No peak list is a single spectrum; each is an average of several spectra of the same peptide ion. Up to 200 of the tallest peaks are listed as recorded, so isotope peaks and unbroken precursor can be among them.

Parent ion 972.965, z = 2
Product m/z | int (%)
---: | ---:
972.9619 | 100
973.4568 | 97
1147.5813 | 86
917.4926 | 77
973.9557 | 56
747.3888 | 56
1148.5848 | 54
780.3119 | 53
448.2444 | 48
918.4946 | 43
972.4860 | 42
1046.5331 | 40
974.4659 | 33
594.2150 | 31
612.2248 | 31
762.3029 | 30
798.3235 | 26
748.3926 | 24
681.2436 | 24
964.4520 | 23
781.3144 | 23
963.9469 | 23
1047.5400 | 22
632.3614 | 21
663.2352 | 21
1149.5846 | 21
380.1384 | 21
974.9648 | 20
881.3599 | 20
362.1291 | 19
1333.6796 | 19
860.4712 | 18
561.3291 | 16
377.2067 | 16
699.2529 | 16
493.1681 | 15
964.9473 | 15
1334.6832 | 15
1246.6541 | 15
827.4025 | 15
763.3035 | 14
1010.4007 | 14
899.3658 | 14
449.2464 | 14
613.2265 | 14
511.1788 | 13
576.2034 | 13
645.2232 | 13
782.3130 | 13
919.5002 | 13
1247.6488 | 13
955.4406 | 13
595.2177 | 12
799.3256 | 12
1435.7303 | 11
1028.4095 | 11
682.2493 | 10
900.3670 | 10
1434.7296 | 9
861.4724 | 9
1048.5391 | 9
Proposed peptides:
1. EYSMTSVTEGIDAIATTR - 99%
PTMs: none; Calculated mass: 1943.9146 Da; Intensity explained: 89%; Cleavages seen: 13 of 17; Residues the ladder does not order: E1-S3, T16-R18
Assigned peaks: 362.1291 (b3-H2O), 377.2067 (y3), 380.1384 (b3), 448.2444 (y4), 449.2464 (y4 iso1), 493.1681 (b4-H2O), 511.1788 (b4), 561.3291 (y5), 594.2150 (b5-H2O), 595.2177 (b5-H2O iso1), 612.2248 (b5), 613.2265 (b5 iso1), 632.3614 (y6), 681.2436 (b6-H2O), 682.2493 (b6-H2O iso1), 699.2529 (b6), 747.3888 (y7), 748.3926 (y7 iso1), 780.3119 (b7-H2O), 781.3144 (b7-H2O iso1), 782.3130 (b7-H2O iso2), 798.3235 (b7), 799.3256 (b7 iso1), 860.4712 (y8), 861.4724 (y8 iso1), 881.3599 (b8-H2O), 899.3658 (b8), 900.3670 (b8 iso1), 917.4926 (y9), 918.4946 (y9 iso1), 919.5002 (y9 iso2), 963.9469 (parent-H2O++), 964.4520 (parent-H2O++ iso1), 964.9473 (parent-H2O++ iso2), 972.9619 (parent++), 973.4568 (parent++ iso1), 973.9557 (parent++ iso2), 974.4659 (parent++ iso3), 1010.4007 (b9-H2O), 1028.4095 (b9), 1046.5331 (y10), 1047.5400 (y10 iso1), 1048.5391 (y10 iso2), 1147.5813 (y11), 1148.5848 (y11 iso1), 1149.5846 (y11 iso2), 1246.6541 (y12), 1247.6488 (y12 iso1), 1333.6796 (y13), 1334.6832 (y13 iso1), 1434.7296 (y14), 1435.7303 (y14 iso1)

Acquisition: Material from Zea mays was analysed. MS/MS fragmentation: CID.